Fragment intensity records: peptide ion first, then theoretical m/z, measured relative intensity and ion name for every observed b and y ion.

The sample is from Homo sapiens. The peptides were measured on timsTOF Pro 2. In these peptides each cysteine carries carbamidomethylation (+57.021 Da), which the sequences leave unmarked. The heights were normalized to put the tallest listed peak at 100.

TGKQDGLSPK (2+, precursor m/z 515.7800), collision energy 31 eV
(244.1656;21) y2
(331.1976;50) y3
(415.2299;54) b4
(501.3031;10) y5
(530.2569;39) b5
(587.2784;100) b6
(616.3301;60) y6
(700.3624;31) b7
(744.3887;24) y7
(787.3945;51) b8
(872.4836;10) y8
(929.5051;21) y9

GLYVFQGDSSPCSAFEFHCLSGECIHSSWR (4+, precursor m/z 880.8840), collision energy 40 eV
(334.1761;95) b3
(361.1983;82) y2
(433.2445;52) b4
(535.2623;36) y4
(580.3130;29) b5
(672.3212;62) y5
(708.3715;65) b6
(880.4199;16) b8
(952.9120;35) y15++
(1131.5000;29) y9
(1185.4961;42) y19++
(1218.5320;14) y10
(1234.0225;100) y20++
(1407.0787;54) y24++

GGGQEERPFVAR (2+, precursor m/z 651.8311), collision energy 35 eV
(345.2245;23) y3
(492.2929;100) y4
(558.2155;49) b6
(589.3456;79) y5
(714.3165;10) b7
(745.4468;22) y6
(958.4377;39) b9
(1057.5061;10) b10
(1128.5432;14) b11

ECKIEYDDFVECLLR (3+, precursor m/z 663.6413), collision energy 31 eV
(288.2030;8) y2
(401.2871;29) y3
(527.2133;24) b8++
(531.2595;26) b4
(561.3177;66) y4
(600.7475;92) b9++
(690.3604;100) y5
(789.4287;62) y6
(823.3655;24) b6
(936.4971;19) y7
(1051.5240;12) y8
(1053.4193;27) b8
(1200.4878;27) b9
(1299.5562;8) b10